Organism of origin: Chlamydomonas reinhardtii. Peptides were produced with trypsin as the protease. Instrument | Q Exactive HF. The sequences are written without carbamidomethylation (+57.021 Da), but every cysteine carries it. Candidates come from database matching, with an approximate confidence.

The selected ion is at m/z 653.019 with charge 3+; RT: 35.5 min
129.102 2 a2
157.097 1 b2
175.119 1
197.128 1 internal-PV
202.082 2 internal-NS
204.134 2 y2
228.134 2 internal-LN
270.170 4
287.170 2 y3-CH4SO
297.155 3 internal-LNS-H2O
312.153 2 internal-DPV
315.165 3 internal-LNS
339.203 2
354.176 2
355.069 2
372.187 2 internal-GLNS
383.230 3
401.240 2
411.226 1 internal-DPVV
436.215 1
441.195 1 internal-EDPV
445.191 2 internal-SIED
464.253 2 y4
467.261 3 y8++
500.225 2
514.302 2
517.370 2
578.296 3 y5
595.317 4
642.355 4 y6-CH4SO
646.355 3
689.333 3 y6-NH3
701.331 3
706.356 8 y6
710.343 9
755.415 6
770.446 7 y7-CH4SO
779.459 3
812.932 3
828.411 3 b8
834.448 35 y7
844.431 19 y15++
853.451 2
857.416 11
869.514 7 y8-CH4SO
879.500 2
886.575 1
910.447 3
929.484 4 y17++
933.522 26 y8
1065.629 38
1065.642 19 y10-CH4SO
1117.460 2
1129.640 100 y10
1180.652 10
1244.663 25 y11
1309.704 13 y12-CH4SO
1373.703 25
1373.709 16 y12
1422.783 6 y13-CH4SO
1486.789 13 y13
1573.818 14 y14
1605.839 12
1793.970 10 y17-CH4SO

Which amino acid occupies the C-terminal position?
Lysine, i.e. K.

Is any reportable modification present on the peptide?
Yes; oxidation on M16.

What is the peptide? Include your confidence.
VGLNSIEDPVVKQNLM[Oxidation]GK, probability 99%

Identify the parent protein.
Photosystem II protein PSBR, chloroplastic (PSBR, A0A2K3DMP5), residues 39 to 56.

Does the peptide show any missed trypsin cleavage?
The count is 1, after K12.

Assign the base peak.
What appears at m/z 1129.640 is y10, namely the last 10 residues (PVVKQNLMGK), charge 1+.

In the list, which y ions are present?
y2, y4, y5, y6, y7, y8, y10, y11, y12, y13, y14, y15 and y17.